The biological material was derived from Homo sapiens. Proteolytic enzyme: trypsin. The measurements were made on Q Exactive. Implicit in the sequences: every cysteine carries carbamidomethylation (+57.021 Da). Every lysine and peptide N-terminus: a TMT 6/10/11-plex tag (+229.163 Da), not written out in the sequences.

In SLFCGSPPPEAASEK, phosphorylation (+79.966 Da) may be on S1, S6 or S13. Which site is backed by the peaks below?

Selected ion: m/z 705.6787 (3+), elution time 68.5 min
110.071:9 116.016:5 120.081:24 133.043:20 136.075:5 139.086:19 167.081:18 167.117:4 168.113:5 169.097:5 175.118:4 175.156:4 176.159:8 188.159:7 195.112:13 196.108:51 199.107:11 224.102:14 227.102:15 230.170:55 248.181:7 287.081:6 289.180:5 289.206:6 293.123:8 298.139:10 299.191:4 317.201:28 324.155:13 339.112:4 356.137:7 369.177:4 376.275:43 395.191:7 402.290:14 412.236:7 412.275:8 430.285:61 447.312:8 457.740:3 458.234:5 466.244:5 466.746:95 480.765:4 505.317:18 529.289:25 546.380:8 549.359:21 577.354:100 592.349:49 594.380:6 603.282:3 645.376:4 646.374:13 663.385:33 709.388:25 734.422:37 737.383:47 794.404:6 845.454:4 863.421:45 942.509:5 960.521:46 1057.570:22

b2 at 430.285, b3 at 577.354 and b4 at 737.383 can be explained by S6 but not by S1. Putting the modification on S6 matches y3 at 592.349, y5 at 734.422 and y7 at 960.521; putting it on S13 does not. The modification lies on S6, hence SLFCGS[Phospho]PPPEAASEK.

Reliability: 99%
Fragment annotation:
- Imm-F, 120.081
- Imm-C(cam), 133.043
- int. PP-CO, 167.117
- int. PP, 195.112
- int. PE-CO, 199.107
- int. PE, 227.102
- whole tag, 230.170
- a1, 289.206
- int. PEA, 298.139
- b1, 317.201
- int. PPE, 324.155
- int. PEAA, 369.177
- y1, 376.275
- int. PPEA, 395.191
- a2, 402.290
- b2-H2O, 412.275
- b2, 430.285
- y7++, 480.765
- y2, 505.317
- y8++, 529.289
- a3, 549.359
- b3, 577.354
- y3, 592.349
- y4-H2O, 645.376
- y4, 663.385
- a4, 709.388
- y5, 734.422
- b4, 737.383
- b5, 794.404
- y6-H2O, 845.454
- b6-H3PO4, 863.421
- y7-H2O, 942.509
- y7, 960.521
- y8, 1057.570